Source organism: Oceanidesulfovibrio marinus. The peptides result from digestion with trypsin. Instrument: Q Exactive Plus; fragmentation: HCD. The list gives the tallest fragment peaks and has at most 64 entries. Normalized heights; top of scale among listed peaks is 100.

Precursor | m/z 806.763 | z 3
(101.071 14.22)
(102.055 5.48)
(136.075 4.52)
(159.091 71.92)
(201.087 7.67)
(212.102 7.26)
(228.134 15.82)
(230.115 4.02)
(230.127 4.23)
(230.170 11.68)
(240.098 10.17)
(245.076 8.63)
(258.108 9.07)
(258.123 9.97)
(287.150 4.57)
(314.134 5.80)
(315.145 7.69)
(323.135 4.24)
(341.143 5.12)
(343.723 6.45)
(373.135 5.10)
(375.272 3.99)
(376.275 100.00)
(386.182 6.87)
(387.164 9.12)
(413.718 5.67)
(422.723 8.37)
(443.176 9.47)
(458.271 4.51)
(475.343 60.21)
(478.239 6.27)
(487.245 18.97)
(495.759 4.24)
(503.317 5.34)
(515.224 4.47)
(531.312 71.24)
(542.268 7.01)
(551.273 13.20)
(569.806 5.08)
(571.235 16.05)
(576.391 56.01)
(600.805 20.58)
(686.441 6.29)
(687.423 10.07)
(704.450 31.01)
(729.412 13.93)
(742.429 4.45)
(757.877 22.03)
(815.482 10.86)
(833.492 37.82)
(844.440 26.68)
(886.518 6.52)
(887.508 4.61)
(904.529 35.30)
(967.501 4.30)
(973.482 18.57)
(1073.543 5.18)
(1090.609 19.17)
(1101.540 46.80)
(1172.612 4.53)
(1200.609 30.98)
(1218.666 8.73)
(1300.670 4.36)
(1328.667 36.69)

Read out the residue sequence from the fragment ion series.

A neutral mass of 2417.267 Da follows from the precursor at m/z 806.763 with charge 3+.

Here is the y series, read from the C-terminus and starting from water plus a proton (19.018):
y1 376.275: +357.257 = K(+229.16)
y2 475.343: +99.068 = V
y3 576.391: +101.048 = T
y4 704.450: +128.059 = Q
y5 833.492: +129.042 = E
y6 904.529: +71.037 = A
y7 1090.609: +186.080 = W
y8 1218.666: +128.057 = Q
Gap from the last y ion to MH+: 1199.61 = an unread stretch

b ions read from the N-terminal end; the starting point is a proton (1.007):
b 531.312: +530.305 = an unread stretch
b 729.412: +198.100 = a gap (could be P + T, in either order)
b 844.440: +115.028 = D
b 973.482: +129.042 = E
b 1101.540: +128.058 = Q
b 1200.609: +99.069 = V
b 1328.667: +128.058 = Q

What the steps support is <gap 530.305><gap 198.100>DEQVQWAEQTVK(tmt); they leave the rest open.

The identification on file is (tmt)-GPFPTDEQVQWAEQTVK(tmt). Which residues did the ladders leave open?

Gap 530.305 -> (tmt)-GPF (530.306)
Gap 198.100 -> PT (198.100)
The peptide's calculated mass is 2417.263 Da.

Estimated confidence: 99%
Peak labels:
Q immonium: 101.071
E immonium: 102.055
W immonium: 159.091
internal AE: 201.087
internal QT-H2O: 212.102
internal QV: 228.134
internal QT: 230.115
internal WA-CO: 230.127
whole tag: 230.170
internal EQ-H2O: 240.098
internal DE: 245.076
internal EQ: 258.108
internal WA: 258.123
internal QW-CO: 287.150
internal PTD: 314.134
internal QW: 315.145
y4-H2O++: 343.723
internal DEQ: 373.135
y1+: 376.275
internal QWA: 386.182
internal WAE: 387.164
internal PTDE: 443.176
y2+: 475.343
a3+: 503.317
internal QWAE: 515.224
b3+: 531.312
internal QVQW: 542.268
internal PTDEQ: 571.235
y3+: 576.391
y4-H2O+: 686.441
y4-NH3+: 687.423
y4+: 704.450
b5+: 729.412
y5-H2O+: 815.482
y5+: 833.492
b6+: 844.440
y6-H2O+: 886.518
y6-NH3+: 887.508
y6+: 904.529
b7+: 973.482
a8+: 1073.543
y7+: 1090.609
b8+: 1101.540
a9+: 1172.612
b9+: 1200.609
y8+: 1218.666
a10+: 1300.670
b10+: 1328.667